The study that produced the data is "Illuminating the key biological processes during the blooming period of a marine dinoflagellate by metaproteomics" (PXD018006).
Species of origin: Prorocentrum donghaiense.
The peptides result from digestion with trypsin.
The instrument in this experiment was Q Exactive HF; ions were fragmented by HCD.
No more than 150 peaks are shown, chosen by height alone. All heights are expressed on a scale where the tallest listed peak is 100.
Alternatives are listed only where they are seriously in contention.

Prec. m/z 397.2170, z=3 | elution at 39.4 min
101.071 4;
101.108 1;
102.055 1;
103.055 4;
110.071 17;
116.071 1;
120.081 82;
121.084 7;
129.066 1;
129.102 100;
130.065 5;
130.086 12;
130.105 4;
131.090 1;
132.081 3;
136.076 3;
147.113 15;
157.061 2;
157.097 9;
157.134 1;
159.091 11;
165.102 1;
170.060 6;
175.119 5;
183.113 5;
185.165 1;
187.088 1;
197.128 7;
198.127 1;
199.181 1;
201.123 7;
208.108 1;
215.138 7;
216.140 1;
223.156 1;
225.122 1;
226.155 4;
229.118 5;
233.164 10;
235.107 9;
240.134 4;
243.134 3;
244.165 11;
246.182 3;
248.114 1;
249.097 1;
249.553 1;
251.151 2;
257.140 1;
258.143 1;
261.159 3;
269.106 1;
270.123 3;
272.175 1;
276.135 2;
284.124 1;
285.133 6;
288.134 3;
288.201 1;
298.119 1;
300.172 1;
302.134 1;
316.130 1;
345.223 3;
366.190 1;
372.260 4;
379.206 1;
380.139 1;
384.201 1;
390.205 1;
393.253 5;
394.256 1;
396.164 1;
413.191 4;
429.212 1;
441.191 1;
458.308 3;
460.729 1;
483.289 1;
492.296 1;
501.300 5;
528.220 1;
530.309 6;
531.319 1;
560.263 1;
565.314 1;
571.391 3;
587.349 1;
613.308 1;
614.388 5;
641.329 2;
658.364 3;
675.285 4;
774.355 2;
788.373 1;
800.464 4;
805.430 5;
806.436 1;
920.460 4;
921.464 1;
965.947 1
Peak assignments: 147.11 y1 +K, 246.18 y2 +V, 393.25 y3 +F, 197.13 y3^2, 530.31 y4 +H, 658.36 y5 +Q, 805.43 y6 +F, 920.46 y7 +D, 460.73 y7^2, 157.10 b2 +GV, 130.09 y1-NH3, 257.14 y4-NH3^2, 129.10 a2, 201.12 internal-LD-CO, 229.12 internal-LD, 276.14 internal-FQ, 285.13 internal-HF, 384.20 internal-HFV, 413.19 internal-FQH, 528.22 internal-DFQH, 560.26 internal-FQHF, 101.07 immonium Q, 101.11 immonium K, 110.07 immonium H, 120.08 immonium F, 121.08 immonium F 13C, 130.11 a2 13C, 131.09 y1-NH3 13C, 394.26 y3 13C, 806.44 y6 13C, 921.46 y7 13C
Top candidate: GVLDFQHFVK [99%]
Modifications: none | Theoretical neutral mass: 1188.6291 Da | Error: +0.0 ppm | Explained intensity: 64% | Bonds covered: 8 of 9 | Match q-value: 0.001 | Source protein: Calmodulin (PCOR1329_LOCUS85638, A0ABN9YJA7) | Residues the ladder does not order: G1-V2